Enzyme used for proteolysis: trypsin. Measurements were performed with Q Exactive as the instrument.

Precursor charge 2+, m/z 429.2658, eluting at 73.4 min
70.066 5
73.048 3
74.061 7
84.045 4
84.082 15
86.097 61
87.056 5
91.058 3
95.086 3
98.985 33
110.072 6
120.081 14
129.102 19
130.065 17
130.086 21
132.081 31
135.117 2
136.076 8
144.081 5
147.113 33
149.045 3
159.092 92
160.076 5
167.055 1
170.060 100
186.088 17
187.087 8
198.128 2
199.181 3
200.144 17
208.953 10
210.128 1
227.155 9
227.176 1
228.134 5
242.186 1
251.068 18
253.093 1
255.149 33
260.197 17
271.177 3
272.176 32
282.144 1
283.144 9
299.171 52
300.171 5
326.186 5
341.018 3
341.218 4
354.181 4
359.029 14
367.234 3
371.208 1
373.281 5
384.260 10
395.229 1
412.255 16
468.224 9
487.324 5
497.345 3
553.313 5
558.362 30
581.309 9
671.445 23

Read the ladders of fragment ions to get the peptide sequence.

With m/z 429.2658 and charge 2+, the precursor has a neutral mass of 856.517 Da.

Starting from water plus a proton (19.018), the y series reads from the C-terminus:
y1 147.113: +128.095 = K
y2 260.197: +113.084 = L/I
y3 373.281: +113.084 = L/I
y4 487.324: +114.043 = N
y5 558.362: +71.038 = A
y6 671.445: +113.083 = L/I
Taking the last y ion from MH+ leaves 186.08 = W

The b-ion series, read from the N-terminus, with a start of 1.007 (one proton):
b2 300.171: +299.164 = a mass that would fit L/I + W
b3 371.208: +71.037 = A

The peptide matched here is WLANLIK; its mass is calculated as 856.517 Da. The steps do not tell L from I, so the letters chosen there are not shown by the ladders.

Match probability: 99%
Peak identities: imm. W (159.092), imm. L/I (86.097), internal LAN (299.171), y1 (147.113), a2 (272.176), y5 (558.362), y6 (671.445), y1-NH3 (130.086), y1-H2O (129.102), y2 (260.197), internal LANL (412.255), imm. K-NH3 (84.082), b5-NH3 (581.309), b4-NH3 (468.224), y3 (373.281), imm. N (87.056), b2 (300.171), y4 (487.324), internal NLI (341.218), y2-H2O (242.186), b3 (371.208)